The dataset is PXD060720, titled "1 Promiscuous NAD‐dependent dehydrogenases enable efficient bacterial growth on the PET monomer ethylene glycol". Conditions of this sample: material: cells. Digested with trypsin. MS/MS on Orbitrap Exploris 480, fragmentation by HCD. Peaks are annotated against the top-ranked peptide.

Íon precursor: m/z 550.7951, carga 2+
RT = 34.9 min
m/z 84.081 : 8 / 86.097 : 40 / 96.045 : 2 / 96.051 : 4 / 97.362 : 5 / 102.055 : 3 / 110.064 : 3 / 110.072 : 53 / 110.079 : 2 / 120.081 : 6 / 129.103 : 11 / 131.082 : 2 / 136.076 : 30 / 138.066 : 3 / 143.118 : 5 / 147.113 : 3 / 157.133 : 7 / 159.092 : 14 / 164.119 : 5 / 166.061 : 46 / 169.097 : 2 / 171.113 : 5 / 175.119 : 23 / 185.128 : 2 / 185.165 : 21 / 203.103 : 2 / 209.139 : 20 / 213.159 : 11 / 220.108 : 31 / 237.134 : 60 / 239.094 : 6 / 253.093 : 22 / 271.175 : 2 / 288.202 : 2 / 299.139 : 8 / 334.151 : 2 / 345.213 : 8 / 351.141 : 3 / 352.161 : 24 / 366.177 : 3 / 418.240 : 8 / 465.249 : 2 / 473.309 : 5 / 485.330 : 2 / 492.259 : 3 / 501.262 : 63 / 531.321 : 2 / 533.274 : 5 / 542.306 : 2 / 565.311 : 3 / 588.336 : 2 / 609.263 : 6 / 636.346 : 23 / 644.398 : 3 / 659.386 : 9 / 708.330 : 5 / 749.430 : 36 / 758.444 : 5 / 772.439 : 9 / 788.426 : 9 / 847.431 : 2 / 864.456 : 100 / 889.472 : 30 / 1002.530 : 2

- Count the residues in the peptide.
  9 residues.

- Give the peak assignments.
  Imm-L/I 86.097, Imm-H 110.072, Imm-Y 136.076, internal IA-CO 157.133, y1 175.119, internal IA 185.128, a2 209.139, b2 237.134, internal HD 253.093, y2-NH3 271.175, y2 288.202, b3-H2O 334.151, b3 352.161, internal HDI 366.177, b4 465.249, y8-H2O(2+) 492.259, y8(2+) 501.262, y4 565.311, y5 636.346, y6 749.430, y7-NH3 847.431, y7 864.456

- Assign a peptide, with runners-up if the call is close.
  VHDIANYIR (99%)
Probable second peptide in the scan: VLTEQLGVSR, charge 2, m/z 551.32; its peaks: b2 213.159, y4 418.240, y5 531.321, y6 659.386, y7 788.426, y8 889.472